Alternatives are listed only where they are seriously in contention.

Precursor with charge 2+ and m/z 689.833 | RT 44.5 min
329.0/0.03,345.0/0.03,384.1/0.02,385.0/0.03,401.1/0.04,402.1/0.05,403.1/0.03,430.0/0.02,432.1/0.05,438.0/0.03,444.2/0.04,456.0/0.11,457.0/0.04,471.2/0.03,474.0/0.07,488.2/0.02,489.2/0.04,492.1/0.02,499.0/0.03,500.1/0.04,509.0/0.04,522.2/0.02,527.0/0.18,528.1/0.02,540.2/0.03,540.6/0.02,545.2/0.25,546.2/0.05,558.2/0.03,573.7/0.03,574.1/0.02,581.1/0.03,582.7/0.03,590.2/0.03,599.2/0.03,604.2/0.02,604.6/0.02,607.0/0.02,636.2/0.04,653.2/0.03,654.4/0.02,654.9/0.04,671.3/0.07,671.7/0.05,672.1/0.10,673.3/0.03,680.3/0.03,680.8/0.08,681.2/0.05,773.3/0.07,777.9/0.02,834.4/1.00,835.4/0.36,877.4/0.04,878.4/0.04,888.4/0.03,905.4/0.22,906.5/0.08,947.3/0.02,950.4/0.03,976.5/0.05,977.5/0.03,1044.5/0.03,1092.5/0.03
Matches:
  ATDDAAPTGFSGLR (prob. 99%)
Mods: none
Monoisotopic mass: 1377.6525 Da
Share of listed intensity explained: 61%
Bonds covered: 5 of 13
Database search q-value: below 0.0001
Order not fixed by the main ion series: A1-D4, P7-T8, G9-F10, S11-R14
Fragment matches: y8 834.4; y8 isotope 835.4; b6 545.2; y9 905.4; b6-18 527.0; b5-18 456.0; y9 isotope 906.5; b5 474.0; y4 432.1; y10 976.5; b5-18 isotope 457.0; y6 636.2; y9-17 888.4; b4-18 385.0; y10 isotope 977.5; b10 947.3; b6-18 isotope 528.1

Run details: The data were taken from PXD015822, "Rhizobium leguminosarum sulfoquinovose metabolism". Sample: Rhizobium cf. leguminosarum. Conditions of this sample: material: whole cell lysate; treatment: sulfoquinovose. The peptides come from proteins digested with trypsin. Note that the data were acquired on LTQ Orbitrap Elite with CID fragmentation. Low-resolution MS/MS; allow 0.5 m/z on fragment masses.